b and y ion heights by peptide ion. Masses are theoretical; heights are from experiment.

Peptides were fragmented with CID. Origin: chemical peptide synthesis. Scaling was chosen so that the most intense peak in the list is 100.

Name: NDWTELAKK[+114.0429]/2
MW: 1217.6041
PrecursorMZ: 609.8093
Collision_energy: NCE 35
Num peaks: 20
230.077 13 b2
261.156 37 y1
287.190 1 y4^2+
389.251 51 y2
402.235 1 y6^2+
416.156 55 b3
460.288 57 y3
479.735 3 b8^2+
495.274 46 y7^2+
517.204 23 b4
552.788 68 y8^2+
573.372 61 y4
646.247 10 b5
702.414 52 y5
759.331 18 b6
803.462 100 y6
830.368 28 b7
958.463 10 b8
989.541 37 y7
1104.568 2 y8

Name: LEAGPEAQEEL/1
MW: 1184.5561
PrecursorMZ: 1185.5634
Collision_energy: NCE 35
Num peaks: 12
468.245 1 b5
518.246 6 y4
589.283 4 y5
597.288 10 b6
668.325 20 b7
796.384 40 b8
815.378 42 y7
872.400 62 y8
925.426 59 b9
943.437 92 y9
1054.469 100 b10
1072.479 7 y10

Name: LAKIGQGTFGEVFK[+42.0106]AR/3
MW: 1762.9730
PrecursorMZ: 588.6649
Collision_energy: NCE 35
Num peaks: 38
185.128 2 b2
246.156 10 y2
282.169 7 y4^2+
313.223 3 b3
331.703 9 y5^2+
385.232 1 b8^2+
396.224 1 y6^2+
416.262 27 y3
424.735 2 y7^2+
426.307 4 b4
458.766 5 b9^2+
483.329 3 b5
487.277 3 b10^2+
498.269 16 y8^2+
548.793 3 y9^2+
551.798 17 b11^2+
563.330 100 y4
577.304 9 y10^2+
601.332 6 b12^2+
611.388 7 b6
641.333 3 y11^2+
662.398 38 y5
668.409 2 b7
669.844 6 y12^2+
674.867 6 b13^2+
726.386 14 y13^2+
759.919 6 b14^2+
769.457 10 b8
790.433 26 y14^2+
791.441 13 y6
795.438 6 b15^2+
825.952 3 y15^2+
848.462 30 y7
916.525 6 b9
973.547 2 b10
995.531 6 y8
1102.589 6 b11
1201.658 3 b12

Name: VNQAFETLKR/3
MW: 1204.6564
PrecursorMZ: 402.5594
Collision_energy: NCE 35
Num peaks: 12
175.119 2 y1
214.119 27 b2
259.176 7 y4^2+
303.214 1 y2
323.698 8 y5^2+
342.177 11 b3
397.232 31 y6^2+
413.214 3 b4
432.751 66 y7^2+
496.780 86 y8^2+
517.346 4 y4
553.801 100 y9^2+

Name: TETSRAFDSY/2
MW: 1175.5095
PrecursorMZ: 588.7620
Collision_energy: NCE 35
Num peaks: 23
182.081 13 y1
231.098 18 b2
269.113 21 y2
288.143 1 b5^2+
332.145 4 b3
379.677 2 y6^2+
384.140 13 y3
397.196 3 b7^2+
419.177 2 b4
423.193 3 y7^2+
454.709 6 b8^2+
473.717 7 y8^2+
498.225 100 b9^2+
531.209 26 y4
538.238 10 y9^2+
602.246 5 y5
646.315 16 b6
758.347 10 y6
793.384 39 b7
845.379 9 y7
908.411 30 b8
946.427 50 y8
995.443 26 b9

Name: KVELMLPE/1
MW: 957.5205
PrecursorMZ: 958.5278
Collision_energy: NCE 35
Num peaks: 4
470.297 3 b4
601.338 8 b5
714.422 100 b6
811.475 6 b7

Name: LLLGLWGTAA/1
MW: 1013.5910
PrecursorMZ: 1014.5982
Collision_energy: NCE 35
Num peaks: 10
397.281 3 b4
505.241 19 y5
510.365 10 b5
618.325 1 y6
675.346 4 y7
696.444 59 b6
753.466 19 b7
788.430 17 y8
854.513 36 b8
925.551 100 b9